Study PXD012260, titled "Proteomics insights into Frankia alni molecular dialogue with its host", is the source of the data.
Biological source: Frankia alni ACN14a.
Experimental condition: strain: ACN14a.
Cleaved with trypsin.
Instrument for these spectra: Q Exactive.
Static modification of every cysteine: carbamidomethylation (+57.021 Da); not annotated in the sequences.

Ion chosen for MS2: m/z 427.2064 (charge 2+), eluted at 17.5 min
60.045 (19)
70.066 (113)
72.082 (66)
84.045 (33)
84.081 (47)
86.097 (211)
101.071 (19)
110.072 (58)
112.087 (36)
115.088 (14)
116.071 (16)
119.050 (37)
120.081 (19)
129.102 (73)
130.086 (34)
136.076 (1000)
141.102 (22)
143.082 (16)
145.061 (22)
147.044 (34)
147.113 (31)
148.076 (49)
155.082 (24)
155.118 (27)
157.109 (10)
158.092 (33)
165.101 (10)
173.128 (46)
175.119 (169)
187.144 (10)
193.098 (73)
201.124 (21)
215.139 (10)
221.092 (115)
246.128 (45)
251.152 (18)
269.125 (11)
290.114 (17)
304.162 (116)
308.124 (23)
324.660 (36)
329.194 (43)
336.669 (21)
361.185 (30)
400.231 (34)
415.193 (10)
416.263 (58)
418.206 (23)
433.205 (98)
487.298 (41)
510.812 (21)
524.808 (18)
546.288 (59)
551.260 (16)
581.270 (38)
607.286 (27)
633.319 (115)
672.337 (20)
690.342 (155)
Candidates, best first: {"YGSLEER": "99%"}
Calculated monoisotopic mass: 852.3977 Da
Mass error: +0.6 ppm
Bonds covered: 6 of 6
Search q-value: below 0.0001
Protein match: ABC transporter ATP-binding protein (FRAAL4544, Q0RH47)
Residues: 120-126
Taxon: Frankia alni
Neutral mass: 852.398 Da
Order taken from the database: none
Peak labels: 60.045 is imm S; 84.045 is imm E-H2O; 86.097 is imm L/I; 112.087 is imm R-NH3; 136.076 is imm Y; 145.061 is int(GS); 157.109 is y1-H2O; 158.092 is y1-NH3; 173.128 is int(SL-CO); 175.119 is y1; 193.098 is a2; 201.124 is int(SL); 221.092 is b2; 290.114 is b3-H2O; 304.162 is y2; 308.124 is b3; 336.669 is y6-H2O 2+; 415.193 is y3-H2O; 418.206 is p-H2O 2+; 433.205 is y3; 546.288 is y4; 633.319 is y5; 672.337 is y6-H2O; 690.342 is y6